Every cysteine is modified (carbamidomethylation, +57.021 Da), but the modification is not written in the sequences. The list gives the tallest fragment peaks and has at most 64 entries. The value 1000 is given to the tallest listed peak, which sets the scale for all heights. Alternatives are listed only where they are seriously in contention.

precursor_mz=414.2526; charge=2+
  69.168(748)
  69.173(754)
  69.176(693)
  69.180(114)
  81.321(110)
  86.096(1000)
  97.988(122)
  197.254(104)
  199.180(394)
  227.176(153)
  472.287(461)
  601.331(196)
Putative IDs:
1. LLEISPR, 90%
Theoretical neutral mass: 826.4913 Da; Precursor mass error: -0.7 ppm; Explained intensity: 45%; Bonds covered: 2 of 6; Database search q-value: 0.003; Protein match: Uncharacterized protein (C50E3.12, Q22935); Organism: Caenorhabditis elegans; Residues the ladder does not order: I4-R7
Assignments: imm. L/I = 86.096 | a2 = 199.180 | b2 = 227.176 | y4 = 472.287 | y5 = 601.331

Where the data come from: Sample from Caenorhabditis elegans. Conditions of this sample: material: whole animals, neuronal proteins labelled by TurboID; genotype: pkc-1(nj3) loss of function; pan-neuronal TurboID; time: young adult; extract: streptavidin-enriched proteins, total peptides. Proteolytic enzyme: trypsin. Mass spectrometer: Q Exactive HF. Fragmentation method: HCD.